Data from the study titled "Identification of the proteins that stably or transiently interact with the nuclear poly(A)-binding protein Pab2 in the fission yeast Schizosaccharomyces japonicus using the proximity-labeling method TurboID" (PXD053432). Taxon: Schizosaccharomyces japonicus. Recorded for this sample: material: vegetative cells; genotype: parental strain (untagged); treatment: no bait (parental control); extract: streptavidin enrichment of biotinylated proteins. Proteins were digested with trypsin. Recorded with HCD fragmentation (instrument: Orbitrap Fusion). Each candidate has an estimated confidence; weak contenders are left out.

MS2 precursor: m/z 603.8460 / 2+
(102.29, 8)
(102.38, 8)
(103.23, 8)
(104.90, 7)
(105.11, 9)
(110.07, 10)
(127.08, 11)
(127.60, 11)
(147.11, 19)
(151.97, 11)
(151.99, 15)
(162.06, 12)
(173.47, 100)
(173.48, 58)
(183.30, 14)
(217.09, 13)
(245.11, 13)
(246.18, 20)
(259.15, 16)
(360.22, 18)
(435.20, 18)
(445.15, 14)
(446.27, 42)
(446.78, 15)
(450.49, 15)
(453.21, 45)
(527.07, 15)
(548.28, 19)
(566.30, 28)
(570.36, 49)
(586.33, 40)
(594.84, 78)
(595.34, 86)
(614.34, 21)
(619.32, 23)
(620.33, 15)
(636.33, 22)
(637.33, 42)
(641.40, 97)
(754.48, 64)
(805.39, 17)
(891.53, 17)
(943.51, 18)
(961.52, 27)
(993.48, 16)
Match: ESVHIAPINVK (99%)
Share of listed intensity explained: 60%
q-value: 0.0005
Protein: Methylthioribose-1-phosphate isomerase (mri1, B6K4Q2)
Peaks accounted for: 147.11 (y1+ +K), 246.18 (y2+ +V), 360.22 (y3+ +N), 570.36 (y5+ +PI), 641.40 (y6+ +A), 754.48 (y7+ +I), 891.53 (y8+ +H), 446.27 (y8++), 217.09 (b2+ +ES), 453.21 (b4+ +VH), 566.30 (b5+ +I), 637.33 (b6+ +A), 961.52 (b9+ +PIN), 435.20 (b4-H2O+), 548.28 (b5-H2O+), 619.32 (b6-H2O+), 943.51 (b9-H2O+), 594.84 (prec-H2O++), 595.34 (prec-NH3++), 110.07 (immonium H)